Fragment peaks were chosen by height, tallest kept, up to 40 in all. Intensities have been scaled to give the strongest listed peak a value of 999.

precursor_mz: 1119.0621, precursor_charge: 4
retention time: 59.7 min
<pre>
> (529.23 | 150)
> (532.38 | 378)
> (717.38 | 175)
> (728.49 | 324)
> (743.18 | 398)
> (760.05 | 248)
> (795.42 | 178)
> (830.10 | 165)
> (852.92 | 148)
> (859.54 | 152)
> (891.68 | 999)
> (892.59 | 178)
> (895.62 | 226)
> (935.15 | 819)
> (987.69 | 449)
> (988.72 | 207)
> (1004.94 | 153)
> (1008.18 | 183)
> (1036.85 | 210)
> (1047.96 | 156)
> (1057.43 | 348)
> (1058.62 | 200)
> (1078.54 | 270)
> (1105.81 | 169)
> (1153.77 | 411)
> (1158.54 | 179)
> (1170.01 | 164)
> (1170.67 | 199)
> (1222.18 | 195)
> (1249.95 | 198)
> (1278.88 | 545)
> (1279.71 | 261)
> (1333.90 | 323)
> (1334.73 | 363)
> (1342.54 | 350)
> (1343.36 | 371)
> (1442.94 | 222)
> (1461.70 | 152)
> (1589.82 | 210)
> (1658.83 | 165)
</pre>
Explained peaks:
717.38,y(3) +HEK(tmtpro)
1057.43,y(6) +PQD
529.23,y(6)++
1158.54,y(7) +T
891.68,y(13)++
935.15,y(14)++ +S
1278.88,y(22)++
852.92,y(22)+++
1342.54,y(23)++ +Q
1442.94,y(25)++ +SI
1004.94,y(27)+++ +GA
1047.96,y(28)+++ +Q
532.38,b(2) +(tmtpro)-QV
728.49,b(4) +PV
859.54,b(5) +M
987.69,b(6) +Q
1461.70,b(11)
760.05,b(12)++ +G
1589.82,b(13) +A
895.62,y(23)+++ or b(15)++
1333.90,b(10) or y(23)-H2O++
988.72,b(6) isotope
1058.62,y(6) isotope
Top candidate: (tmtpro)-QVPVMQGTGMQGASIQGGSQPGGFSPGQNQVTPQDHEK(tmtpro)
Match confidence: 90%
Other contenders: nothing close
Formula: C177[13C]14H304N52[15N]4O63S2
Mass error: +2.1 ppm
Bonds covered: 15 of 37
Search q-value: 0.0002
Neutral mass: 4472.219 Da
Residues the ladder does not order: Q1-V2, P3-V4, G7-M10, S14-I15, G17-F24, P26-V31, P33-D35, H36-K38

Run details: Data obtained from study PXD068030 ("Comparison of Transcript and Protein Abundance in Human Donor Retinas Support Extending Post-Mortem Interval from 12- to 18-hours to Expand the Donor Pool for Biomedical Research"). Organism: Homo sapiens. Protein cleavage by trypsin. Acquisition: CID on Orbitrap Eclipse. Expect fragment mass errors of up to 0.5 m/z.